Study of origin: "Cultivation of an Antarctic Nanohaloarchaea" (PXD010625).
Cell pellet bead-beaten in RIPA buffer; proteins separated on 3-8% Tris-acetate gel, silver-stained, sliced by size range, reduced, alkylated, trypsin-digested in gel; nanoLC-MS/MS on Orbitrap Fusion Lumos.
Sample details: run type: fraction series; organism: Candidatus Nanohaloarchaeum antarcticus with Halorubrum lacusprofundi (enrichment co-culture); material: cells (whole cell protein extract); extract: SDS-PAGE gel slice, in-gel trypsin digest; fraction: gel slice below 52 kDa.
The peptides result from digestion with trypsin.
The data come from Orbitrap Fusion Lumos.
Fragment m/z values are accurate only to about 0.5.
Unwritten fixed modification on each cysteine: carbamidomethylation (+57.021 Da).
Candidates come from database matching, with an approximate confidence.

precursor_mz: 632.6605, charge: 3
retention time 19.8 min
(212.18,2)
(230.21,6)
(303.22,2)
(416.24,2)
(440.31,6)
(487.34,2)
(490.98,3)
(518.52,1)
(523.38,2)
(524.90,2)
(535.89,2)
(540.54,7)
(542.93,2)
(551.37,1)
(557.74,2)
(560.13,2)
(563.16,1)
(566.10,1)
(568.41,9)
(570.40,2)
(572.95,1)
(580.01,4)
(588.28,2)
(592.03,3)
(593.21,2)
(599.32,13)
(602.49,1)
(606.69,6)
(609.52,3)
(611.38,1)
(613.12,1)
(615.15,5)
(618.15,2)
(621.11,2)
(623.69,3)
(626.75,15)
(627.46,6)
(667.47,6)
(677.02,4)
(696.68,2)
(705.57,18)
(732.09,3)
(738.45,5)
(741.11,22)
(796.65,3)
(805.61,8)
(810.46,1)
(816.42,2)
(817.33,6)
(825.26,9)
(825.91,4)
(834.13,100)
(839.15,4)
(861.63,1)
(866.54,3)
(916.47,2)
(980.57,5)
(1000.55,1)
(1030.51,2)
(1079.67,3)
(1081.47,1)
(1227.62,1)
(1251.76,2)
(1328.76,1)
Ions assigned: 834.13 -> y16 2+; 741.11 -> y14 2+; 705.57 -> y13 2+; 599.32 -> y17 3+; 568.41 -> y4; 825.26 -> y16-H2O 2+ or y16-NH3 2+; 805.61 -> y15 2+; 540.54 -> y9 2+; 817.33 -> b9; 440.31 -> y3; 667.47 -> y5; 230.21 -> b2; 738.45 -> y6; 980.57 -> y8; 677.02 -> y12 2+; 580.01 -> b12 2+; 866.54 -> y7; 1079.67 -> y9; 732.09 -> y14-H2O 2+; 490.98 -> y8 2+; 416.24 -> b4; 916.47 -> b10; 1251.76 -> y11; 1030.51 -> b11; 487.34 -> b5
Matches:
1. TKGEAGTGDVNQAVKHQR	near certain, 99%
Mods: none | Chemical formula: C77H130N28O28 | Bond coverage: 14 of 17 | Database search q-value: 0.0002 | Order not shown by the fragments: G8-D9, H16-R18